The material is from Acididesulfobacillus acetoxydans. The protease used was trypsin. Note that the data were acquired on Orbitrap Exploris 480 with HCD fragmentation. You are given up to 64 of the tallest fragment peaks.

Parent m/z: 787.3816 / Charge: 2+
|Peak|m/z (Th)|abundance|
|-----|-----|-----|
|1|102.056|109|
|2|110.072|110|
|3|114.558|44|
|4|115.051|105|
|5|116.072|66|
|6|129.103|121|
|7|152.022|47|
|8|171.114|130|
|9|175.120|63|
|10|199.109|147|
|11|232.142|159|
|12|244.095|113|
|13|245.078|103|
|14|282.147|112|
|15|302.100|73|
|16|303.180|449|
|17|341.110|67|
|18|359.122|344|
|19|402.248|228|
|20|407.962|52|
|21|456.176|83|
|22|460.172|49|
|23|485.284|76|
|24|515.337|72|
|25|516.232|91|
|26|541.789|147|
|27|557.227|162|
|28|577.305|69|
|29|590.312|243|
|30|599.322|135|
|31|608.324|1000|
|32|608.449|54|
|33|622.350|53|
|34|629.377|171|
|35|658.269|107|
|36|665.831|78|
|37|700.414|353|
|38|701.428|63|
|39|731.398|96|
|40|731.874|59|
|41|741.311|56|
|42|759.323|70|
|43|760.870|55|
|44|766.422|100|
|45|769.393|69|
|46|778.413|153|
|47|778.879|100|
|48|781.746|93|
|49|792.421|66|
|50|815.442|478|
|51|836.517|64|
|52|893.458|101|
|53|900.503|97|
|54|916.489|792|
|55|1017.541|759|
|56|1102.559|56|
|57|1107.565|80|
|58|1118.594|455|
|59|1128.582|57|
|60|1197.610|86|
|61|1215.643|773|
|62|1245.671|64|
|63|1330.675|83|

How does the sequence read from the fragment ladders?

The precursor is at m/z 787.3816, its charge is 2+, and its neutral mass is 1572.749 Da.

Reading from the C-terminal end, the y series starts at water plus a proton (19.018):
y1 175.120: +156.102 = R
y2 232.142: +57.022 = G
y3 303.180: +71.038 = A
y4 402.248: +99.068 = V
y5 515.337: +113.089 = L/I
y6 629.377: +114.040 = N
y7 700.414: +71.037 = A
y8 815.442: +115.028 = D
y9 916.489: +101.047 = T
y10 1017.541: +101.052 = T
y11 1118.594: +101.053 = T
y12 1215.643: +97.049 = P
y13 1330.675: +115.032 = D
Intact peptide (MH+) less the final y ion: 243.08 = a mass that would fit D + Q, or E + N, or G + W

The b series goes from the N-terminus, and its starting value is a proton (1.007):
b 115.051: +114.044 = possibly N, or G + G
b 244.095: +129.044 = E
b 359.122: +115.027 = D
b 456.176: +97.054 = P
b 557.227: +101.051 = T
b 658.269: +101.042 = T
b 759.323: +101.054 = T

What the steps support is <114.044>EDPTTTDANLVAGR; they leave the rest open. Mass does not tell L from I, so L stands for either.

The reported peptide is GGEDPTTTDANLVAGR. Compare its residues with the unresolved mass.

Gap 114.044 -> GG (114.043)
Whole peptide: calculated 1572.738 Da, measured 1572.749.

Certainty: confident
Labelled peaks: Imm-E (102.06); b2 (115.05); int. VA (171.11); y1 (175.12); int. PT (199.11); y2 (232.14); b3 (244.10); int. ED (245.08); int. GED (302.10); y3 (303.18); b4-H2O (341.11); b4 (359.12); y4 (402.25); b5 (456.18); y5 (515.34); int. PTTTD (516.23); b6 (557.23); y12-H2O(2+) (599.32); y12(2+) (608.32); y6 (629.38); b7 (658.27); y13(2+) (665.83); y7 (700.41); b8-H2O (741.31); b8 (759.32); precursor-NH3(2+) (778.88); y8 (815.44); y9 (916.49); y10 (1017.54); y11 (1118.59); y12 (1215.64); y13 (1330.68)